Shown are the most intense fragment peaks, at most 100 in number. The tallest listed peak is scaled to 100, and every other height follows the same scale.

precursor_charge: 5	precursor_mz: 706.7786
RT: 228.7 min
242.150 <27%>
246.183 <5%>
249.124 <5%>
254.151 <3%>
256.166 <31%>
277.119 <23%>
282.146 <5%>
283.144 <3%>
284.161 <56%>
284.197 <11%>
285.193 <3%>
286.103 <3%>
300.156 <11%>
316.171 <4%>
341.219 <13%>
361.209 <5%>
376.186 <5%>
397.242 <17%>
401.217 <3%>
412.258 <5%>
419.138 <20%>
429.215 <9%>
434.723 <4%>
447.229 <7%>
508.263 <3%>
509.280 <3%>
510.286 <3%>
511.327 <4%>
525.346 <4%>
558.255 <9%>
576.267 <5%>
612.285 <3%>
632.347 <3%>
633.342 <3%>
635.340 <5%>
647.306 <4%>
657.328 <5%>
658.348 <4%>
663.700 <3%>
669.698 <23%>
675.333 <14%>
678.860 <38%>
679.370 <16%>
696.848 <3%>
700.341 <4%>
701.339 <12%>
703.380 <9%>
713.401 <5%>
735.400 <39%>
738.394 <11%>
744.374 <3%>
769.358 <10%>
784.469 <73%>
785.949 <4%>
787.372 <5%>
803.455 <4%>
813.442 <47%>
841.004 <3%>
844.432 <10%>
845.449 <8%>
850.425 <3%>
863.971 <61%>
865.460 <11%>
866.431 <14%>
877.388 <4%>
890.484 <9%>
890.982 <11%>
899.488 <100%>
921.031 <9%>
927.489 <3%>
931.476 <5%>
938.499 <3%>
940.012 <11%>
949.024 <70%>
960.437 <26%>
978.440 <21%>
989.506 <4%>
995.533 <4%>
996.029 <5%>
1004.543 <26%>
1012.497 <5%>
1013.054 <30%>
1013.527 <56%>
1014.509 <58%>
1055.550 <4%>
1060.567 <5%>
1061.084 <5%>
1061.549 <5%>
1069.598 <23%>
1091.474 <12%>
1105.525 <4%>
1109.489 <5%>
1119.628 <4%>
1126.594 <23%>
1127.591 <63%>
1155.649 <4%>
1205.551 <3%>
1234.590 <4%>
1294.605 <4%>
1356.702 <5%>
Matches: {"EAVFEVSDTMIAVLQVATGVISTLQIHRENMK": "90%"}
Modified residues: none | Elemental formula: C154H257N41O49S2 | Matched intensity: 52% | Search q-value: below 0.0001 | Taxon: Mus musculus | Observed mass: 3528.857 Da
Peak assignments: internal LQ at 242.150, internal FE-CO at 249.124, internal FE at 277.119, b3-H2O at 282.146, internal IAV at 284.197, b3 at 300.156, internal MIA at 316.171, internal VLQ at 341.219, internal VFE at 376.186, internal AVLQ at 412.258, b4-H2O at 429.215, b4 at 447.229, b5-H2O at 558.255, b5 at 576.267, y10++ at 635.340, b6-H2O at 657.328, b6 at 675.333, y11++ at 678.860, precursor-NH3^5 at 703.380, y19+++ at 713.401, y12++ at 735.400, y14++ at 813.442, y15++ at 863.971, b8 at 877.388, y16-H2O++ at 890.484, y16-NH3++ at 890.982, y16++ at 899.488, y7 at 927.489, y17-H2O++ at 940.012, y17++ at 949.024, b9-H2O at 960.437, b9 at 978.440, y18-NH3++ at 1004.543, y18++ at 1013.054, y8 at 1055.550, y19-NH3++ at 1061.084, y19++ at 1069.598, b10-H2O at 1091.474, b10 at 1109.489, y11 at 1356.702
Looks chimeric with: HTFSGVASVESSSGEAFHVGK, 3+, precursor 707.34. Ions: b7 at 700.341, b8 at 787.372, y8 at 844.432, y11 at 1105.525

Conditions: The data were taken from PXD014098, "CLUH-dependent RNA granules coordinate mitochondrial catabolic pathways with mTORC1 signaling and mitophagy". The sample originates from Mus musculus. Experimental condition: material: primary hepatocytes; genotype: liver-specific Cluh knockout. Enzyme: trypsin. Fragmentation by HCD; spectra measured on Q Exactive.